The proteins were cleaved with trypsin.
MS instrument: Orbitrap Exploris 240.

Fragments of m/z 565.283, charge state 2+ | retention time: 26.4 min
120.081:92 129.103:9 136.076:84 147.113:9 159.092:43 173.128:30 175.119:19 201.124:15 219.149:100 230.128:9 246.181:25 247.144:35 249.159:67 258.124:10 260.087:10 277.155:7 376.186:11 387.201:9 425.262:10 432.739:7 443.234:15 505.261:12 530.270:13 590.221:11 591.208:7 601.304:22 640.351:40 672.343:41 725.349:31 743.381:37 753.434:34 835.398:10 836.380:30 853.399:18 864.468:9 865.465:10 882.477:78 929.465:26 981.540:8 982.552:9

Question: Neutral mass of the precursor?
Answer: The value is 1128.551 Da, the product of (m/z − 1.00728) and 2.

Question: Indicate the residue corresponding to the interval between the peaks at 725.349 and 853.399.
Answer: Measured gap 128.050 versus residue mass 128.059: a match to glutamine (Q).

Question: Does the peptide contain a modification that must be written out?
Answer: No modification to report.

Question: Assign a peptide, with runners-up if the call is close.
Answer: YIQGYSGDVK 85% or something unlisted 15%

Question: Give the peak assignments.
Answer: 129.103: y1-H2O+, 136.076: Y immonium, 147.113: y1+, 246.181: y2+, 249.159: a2+, 260.087: internal-SGD, 277.155: b2+, 387.201: b3-H2O+, 505.261: y5+, 725.349: y7+, 835.398: y8-H2O+, 836.380: y8-NH3+, 853.399: y8+

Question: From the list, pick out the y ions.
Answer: y1, y2, y5, y7 and y8.